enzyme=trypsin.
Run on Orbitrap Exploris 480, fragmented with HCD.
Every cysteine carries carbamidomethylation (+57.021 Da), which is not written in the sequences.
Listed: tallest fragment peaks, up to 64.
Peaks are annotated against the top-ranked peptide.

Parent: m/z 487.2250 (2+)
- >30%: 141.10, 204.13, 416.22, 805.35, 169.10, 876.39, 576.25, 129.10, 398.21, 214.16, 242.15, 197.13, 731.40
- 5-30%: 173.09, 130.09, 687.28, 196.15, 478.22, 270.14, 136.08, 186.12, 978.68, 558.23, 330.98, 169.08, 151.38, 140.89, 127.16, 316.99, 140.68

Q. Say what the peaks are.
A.
204.13,y(2) +GK
416.22,y(4) +PD
576.25,y(5) +C
805.35,y(7) +TQ
876.39,y(8) +A
169.10,b(2) +PA
270.14,b(3) +T
398.21,b(4) +Q
558.23,b(5) +C
129.10,y(1)-H2O
130.09,y(1)-NH3
186.12,y(2)-H2O
687.28,y(6)-NH3
141.10,a(2)
242.15,a(3)
478.22,parent-H2O 2+
173.09,int AT

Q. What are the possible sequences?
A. PATQCPDGK
Estimated confidence: secure

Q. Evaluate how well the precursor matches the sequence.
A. m/z (calc) = 487.2240; error = +2.0 ppm.